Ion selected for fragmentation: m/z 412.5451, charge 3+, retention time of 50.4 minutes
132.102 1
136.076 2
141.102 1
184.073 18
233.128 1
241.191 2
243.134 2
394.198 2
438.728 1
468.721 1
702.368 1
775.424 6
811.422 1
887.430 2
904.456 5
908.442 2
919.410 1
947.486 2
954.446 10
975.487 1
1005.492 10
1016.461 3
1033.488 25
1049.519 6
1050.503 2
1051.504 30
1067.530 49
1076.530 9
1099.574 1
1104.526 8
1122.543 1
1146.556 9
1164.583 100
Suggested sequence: APYERRAMEL (firm)
Modified residues: none
Elemental formula: C53H86N16O16S
Intensity explained: 60%
Bonds covered: 5 of 9
Protein match: Large ribosomal subunit protein eL36 (RPL36, Q9Y3U8)
Location: 51-60
Stretches of unproven order: Y3-E4, R5-M8
Interpreted peaks:
  132.102 y1
  136.076 Y immonium
  141.102 a2
  243.134 y2-H2O
  702.368 internal PYERR
  775.424 y6
  947.486 a8
  975.487 b8
  1049.519 y8-H2O
  1050.503 y8-NH3
  1067.530 y8
  1076.530 a9
  1104.526 b9
  1164.583 y9

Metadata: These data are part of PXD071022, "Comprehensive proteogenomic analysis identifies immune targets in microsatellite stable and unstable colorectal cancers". The biological source of the sample is Homo sapiens. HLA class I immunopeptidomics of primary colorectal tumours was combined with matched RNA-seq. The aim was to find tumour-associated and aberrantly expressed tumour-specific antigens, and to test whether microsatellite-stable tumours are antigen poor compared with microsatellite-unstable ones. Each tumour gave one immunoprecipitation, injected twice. Conditions of this sample: material: primary tumor tissue (colon); clinical group: mucinous adenocarcinoma; extract: HLA class I peptides (W6/32 immunoprecipitation). Peptides analyzed as is, no protease digest. Mass spectrometer: Orbitrap Ascend.